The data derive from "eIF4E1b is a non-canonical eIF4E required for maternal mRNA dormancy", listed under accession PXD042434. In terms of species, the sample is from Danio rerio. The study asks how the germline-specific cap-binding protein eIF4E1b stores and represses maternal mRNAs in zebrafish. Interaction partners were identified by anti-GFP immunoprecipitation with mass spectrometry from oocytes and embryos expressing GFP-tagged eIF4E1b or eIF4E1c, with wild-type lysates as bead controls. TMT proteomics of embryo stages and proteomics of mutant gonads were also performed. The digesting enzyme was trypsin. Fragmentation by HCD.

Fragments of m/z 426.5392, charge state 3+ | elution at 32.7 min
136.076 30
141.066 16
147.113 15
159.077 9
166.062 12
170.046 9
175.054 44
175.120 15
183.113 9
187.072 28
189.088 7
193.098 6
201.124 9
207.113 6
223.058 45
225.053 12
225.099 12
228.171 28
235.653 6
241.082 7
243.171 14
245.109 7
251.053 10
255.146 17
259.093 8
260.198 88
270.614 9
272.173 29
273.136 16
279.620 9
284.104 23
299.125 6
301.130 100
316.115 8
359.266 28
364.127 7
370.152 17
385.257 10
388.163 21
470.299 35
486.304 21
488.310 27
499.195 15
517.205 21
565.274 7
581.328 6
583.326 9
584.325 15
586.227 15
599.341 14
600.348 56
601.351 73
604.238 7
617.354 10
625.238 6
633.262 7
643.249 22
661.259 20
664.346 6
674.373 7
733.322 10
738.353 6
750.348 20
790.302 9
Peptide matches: {"YHSESGEEVKL": 0.99}
Calculated mass: 1276.5935 Da; Matched intensity: 53%; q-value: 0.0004; Protein match: Probable ATP-dependent RNA helicase DDX6 (ddx6, A0AC58HUN9); Order not shown by the fragments: Y1-H2, K10-L11
Explained peaks:
136.076 30 imm Y
141.066 16 unassigned
147.113 15 unassigned
159.077 9 GE-CO internal
166.062 12 unassigned
170.046 9 unassigned
175.054 44 unassigned
175.120 15 unassigned
183.113 9 unassigned
187.072 28 GE internal
189.088 7 unassigned
193.098 6 unassigned
201.124 9 unassigned
207.113 6 unassigned
223.058 45 unassigned
225.053 12 unassigned
225.099 12 HS internal
228.171 28 VK internal
235.653 6 y4-H2O++
241.082 7 EE-H2O internal
243.171 14 y2-NH3+
245.109 7 unassigned
251.053 10 unassigned
255.146 17 unassigned
259.093 8 EE internal
260.198 88 y2+
270.614 9 unassigned
272.173 29 unassigned
273.136 16 a2+
279.620 9 unassigned
284.104 23 unassigned
299.125 6 unassigned
301.130 100 b2+
316.115 8 GEE internal
359.266 28 y3+
364.127 7 unassigned
370.152 17 b3-H2O+
385.257 10 unassigned
388.163 21 b3+
470.299 35 y4-H2O+
486.304 21 unassigned
488.310 27 y4+
499.195 15 b4-H2O+
517.205 21 b4+
565.274 7 unassigned
581.328 6 unassigned
583.326 9 unassigned
584.325 15 unassigned
586.227 15 b5-H2O+
599.341 14 y5-H2O+
600.348 56 unassigned
601.351 73 unassigned
604.238 7 b5+
617.354 10 y5+
625.238 6 unassigned
633.262 7 a6+
643.249 22 b6-H2O+
661.259 20 b6+
664.346 6 unassigned
674.373 7 y6+
733.322 10 unassigned
738.353 6 unassigned
750.348 20 unassigned
790.302 9 b7+